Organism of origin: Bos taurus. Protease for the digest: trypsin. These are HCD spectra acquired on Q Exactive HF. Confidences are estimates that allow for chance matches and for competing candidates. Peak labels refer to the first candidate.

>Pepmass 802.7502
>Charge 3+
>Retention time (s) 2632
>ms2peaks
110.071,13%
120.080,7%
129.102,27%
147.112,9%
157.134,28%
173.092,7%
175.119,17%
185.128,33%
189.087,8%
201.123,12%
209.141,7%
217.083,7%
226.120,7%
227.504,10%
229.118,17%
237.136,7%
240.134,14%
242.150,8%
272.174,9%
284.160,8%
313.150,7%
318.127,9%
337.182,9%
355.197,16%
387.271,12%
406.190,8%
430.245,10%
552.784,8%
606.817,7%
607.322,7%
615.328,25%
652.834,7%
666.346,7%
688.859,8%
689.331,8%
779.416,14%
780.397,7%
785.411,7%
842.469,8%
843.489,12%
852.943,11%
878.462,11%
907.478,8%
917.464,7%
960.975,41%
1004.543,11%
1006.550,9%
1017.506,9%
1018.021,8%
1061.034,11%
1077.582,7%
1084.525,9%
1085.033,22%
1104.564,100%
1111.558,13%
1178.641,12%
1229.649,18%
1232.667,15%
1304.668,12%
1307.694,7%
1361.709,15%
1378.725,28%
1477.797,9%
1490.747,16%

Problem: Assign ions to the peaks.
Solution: 175.119 is y1 +R | 387.271 is y3 +IV | 779.416 is y6 +NYD | 878.462 is y7 +V | 1104.564 is y9 +PE | 552.784 is y9 2+ | 1232.667 is y10 +K | 1361.709 is y11 +E | 1490.747 is y12 +E | 852.943 is y14 2+ +TL | 917.464 is y15 2+ +E | 960.975 is y16 2+ +S | 1017.506 is y17 2+ +I | 1061.034 is y18 2+ +S | 1111.558 is y19 2+ +T | 185.128 is b2 +LA | 355.197 is b4-H2O | 785.411 is b8-H2O | 157.134 is a2 | 173.092 is int(AT) | 189.087 is int(TS) | 201.123 is int(SI) | 217.083 is int(SE) | 229.118 is int(EV) | 318.127 is int(SET)

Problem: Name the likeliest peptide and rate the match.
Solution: LATSISETLEEKPEVNYDIVR 0.99

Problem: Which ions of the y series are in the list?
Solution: y1, y3, y6, y7, y9, y10, y11, y12, y14, y15, y16, y17, y18 and y19.